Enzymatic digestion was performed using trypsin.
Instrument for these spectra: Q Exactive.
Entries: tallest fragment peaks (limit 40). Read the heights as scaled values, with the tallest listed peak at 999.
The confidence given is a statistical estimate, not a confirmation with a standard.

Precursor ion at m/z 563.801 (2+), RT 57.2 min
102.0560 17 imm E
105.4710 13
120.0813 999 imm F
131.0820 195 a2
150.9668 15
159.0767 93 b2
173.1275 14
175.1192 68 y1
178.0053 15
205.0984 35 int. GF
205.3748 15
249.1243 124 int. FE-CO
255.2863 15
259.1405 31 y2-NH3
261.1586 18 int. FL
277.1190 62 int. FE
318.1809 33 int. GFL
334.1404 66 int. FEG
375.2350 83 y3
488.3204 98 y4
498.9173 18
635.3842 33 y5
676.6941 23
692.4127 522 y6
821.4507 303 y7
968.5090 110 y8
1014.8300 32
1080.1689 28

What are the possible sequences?
SAFEGFLVTR
Posterior probability: 99%

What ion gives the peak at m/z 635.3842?
m/z 635.3842 is due to y5, that is, the last 5 residues (FLVTR), charge 1+.

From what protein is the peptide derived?
Flagellar filament outer layer protein (HMPREF9195_02104, A0AA87TE87, Treponema medium), residues 254 to 263.